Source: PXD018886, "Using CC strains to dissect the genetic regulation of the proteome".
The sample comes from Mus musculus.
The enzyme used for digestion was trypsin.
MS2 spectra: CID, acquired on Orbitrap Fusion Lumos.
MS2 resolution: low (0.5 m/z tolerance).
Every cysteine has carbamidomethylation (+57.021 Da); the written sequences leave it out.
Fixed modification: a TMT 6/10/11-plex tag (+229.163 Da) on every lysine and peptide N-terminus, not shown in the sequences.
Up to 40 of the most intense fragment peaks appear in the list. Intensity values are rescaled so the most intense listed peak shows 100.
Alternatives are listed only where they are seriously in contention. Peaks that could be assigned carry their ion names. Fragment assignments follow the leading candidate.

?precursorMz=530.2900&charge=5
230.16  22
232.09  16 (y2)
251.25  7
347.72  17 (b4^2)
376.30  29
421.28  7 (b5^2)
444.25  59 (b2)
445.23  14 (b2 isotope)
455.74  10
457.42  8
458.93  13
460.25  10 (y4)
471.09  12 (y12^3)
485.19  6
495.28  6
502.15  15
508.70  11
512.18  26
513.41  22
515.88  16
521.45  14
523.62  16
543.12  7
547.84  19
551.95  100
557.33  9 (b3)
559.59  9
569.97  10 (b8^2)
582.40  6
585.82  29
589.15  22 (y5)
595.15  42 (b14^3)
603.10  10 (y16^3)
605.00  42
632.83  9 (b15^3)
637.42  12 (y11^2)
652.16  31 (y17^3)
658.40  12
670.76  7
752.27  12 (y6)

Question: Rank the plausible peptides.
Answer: VDLHFIALVHVDGHLYELDGR
ID confidence: 99%

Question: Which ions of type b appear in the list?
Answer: b2, b3, b4, b5, b8, b14 and b15.

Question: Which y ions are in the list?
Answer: y2, y4, y5, y6, y11, y12, y16 and y17.

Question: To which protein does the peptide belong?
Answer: Ubiquitin carboxyl-terminal hydrolase isozyme L3 (Uchl3, Q9JKB1), residues 166 to 186.

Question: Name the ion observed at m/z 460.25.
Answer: That peak, m/z 460.25, is y4: the last 4 residues (LDGR), charge 1+.